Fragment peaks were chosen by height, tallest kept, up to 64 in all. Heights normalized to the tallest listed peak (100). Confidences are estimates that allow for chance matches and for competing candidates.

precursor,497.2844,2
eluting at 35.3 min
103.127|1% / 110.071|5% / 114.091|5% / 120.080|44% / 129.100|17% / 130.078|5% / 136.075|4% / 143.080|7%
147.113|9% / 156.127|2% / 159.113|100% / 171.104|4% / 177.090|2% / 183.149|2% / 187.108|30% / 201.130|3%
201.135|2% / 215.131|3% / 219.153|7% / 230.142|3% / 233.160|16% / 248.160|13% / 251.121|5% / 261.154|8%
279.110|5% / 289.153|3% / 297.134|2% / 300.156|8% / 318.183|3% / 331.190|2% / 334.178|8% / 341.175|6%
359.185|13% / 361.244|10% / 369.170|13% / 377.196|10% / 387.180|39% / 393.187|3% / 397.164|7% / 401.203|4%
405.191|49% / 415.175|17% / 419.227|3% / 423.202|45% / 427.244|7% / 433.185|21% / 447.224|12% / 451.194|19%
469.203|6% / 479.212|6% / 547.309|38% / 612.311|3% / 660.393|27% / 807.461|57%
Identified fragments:
120.080 → immonium F
147.113 → y1
159.113 → a2
187.108 → b2
248.160 → y2
300.156 → int(LGE)
318.183 → int(FLG)
334.178 → b3
361.244 → y3
401.203 → int(GEIT)
447.224 → int(FLGE)
547.309 → y5
660.393 → y6
807.461 → y7
Peptide: SVFLGEITK (confident, 99%)
Modified residues: none | Molecular formula: C46H76N10O14 | Calculated monoisotopic mass: 992.5542 Da | Error: -0.0 ppm | Order taken from the database: S1-V2, G5-E6

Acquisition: Digest: trypsin.